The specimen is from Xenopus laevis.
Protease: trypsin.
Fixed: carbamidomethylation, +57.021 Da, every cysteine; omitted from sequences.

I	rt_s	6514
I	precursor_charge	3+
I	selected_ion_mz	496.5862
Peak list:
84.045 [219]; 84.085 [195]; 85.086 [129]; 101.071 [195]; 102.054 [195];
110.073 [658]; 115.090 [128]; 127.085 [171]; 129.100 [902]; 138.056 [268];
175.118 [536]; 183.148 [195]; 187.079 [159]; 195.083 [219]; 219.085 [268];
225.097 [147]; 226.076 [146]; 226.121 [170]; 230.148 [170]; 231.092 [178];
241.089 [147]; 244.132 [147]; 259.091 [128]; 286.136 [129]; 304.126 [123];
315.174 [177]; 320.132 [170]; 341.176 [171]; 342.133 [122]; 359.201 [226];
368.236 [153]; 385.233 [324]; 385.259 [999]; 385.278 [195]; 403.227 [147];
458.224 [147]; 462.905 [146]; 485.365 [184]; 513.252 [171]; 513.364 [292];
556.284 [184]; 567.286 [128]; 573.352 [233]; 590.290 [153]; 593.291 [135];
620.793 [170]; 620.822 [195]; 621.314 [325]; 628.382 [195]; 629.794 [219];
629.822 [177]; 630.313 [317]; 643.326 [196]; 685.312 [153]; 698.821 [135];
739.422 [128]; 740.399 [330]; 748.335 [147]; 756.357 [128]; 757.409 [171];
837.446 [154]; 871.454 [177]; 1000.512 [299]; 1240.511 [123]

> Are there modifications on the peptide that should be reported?
No, there is none to report.

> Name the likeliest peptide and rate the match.
TKEEENEDKPIR - 99%

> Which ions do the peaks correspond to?
84.045 -> immonium E-H2O, 102.054 -> immonium E, 175.118 -> y1, 230.148 -> b2, 341.176 -> b3-H2O, 359.201 -> b3, 368.236 -> y3-NH3, 385.259 -> y3, 462.905 -> y11^3, 513.364 -> y4, 556.284 -> y9-H2O^2, 620.793 -> y10-H2O^2, 628.382 -> y5, 629.794 -> y10^2, 685.312 -> y11-NH3^2, 739.422 -> y6-H2O, 740.399 -> y6-NH3, 757.409 -> y6, 871.454 -> y7, 1000.512 -> y8